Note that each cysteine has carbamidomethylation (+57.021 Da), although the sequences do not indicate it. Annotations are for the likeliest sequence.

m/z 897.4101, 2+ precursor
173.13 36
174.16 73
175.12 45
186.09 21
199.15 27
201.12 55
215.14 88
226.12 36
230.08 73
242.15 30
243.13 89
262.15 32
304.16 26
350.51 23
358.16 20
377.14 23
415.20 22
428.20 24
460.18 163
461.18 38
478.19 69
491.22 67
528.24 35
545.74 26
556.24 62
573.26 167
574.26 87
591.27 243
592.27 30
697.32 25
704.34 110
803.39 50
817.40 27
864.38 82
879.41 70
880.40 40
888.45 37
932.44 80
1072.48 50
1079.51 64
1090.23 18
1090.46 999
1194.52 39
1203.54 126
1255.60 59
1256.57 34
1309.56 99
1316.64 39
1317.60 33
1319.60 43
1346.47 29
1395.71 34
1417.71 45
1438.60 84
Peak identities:
m/z 175.12: y1 +R
m/z 262.15: y2 +S
m/z 491.22: y4 +ND
m/z 803.39: y7 +VNV
m/z 932.44: y8 +E
m/z 1079.51: y9 +F
m/z 1194.52: y10 +D
m/z 1309.56: y11 +D
m/z 1438.60: y12 +E
m/z 243.13: b2 +EL
m/z 573.26: y5-NH3
m/z 1072.48: b9-H2O
m/z 215.14: a2
Proposed peptides:
#1 ELLEDDFEVNVNDSR	99%
Elemental formula: C75H116N20O31 | Calculated monoisotopic mass: 1792.8115 Da | Mass error: -3.3 ppm | Matched intensity: 24% | Bond coverage: 10 of 14 | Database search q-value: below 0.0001 | Stretches of unproven order: E1-L2, V9-V11, N12-D13

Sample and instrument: Sampled organism(s): Cricetulus griseus. Sample details: strain: CHO-K1 (monoclonal antibody producing); material: cells; medium: SFM-II; treatment: temperature shift to 31 °C. The peptides come from proteins digested with trypsin. Fragment spectra were generated by HCD and measured on Orbitrap Eclipse.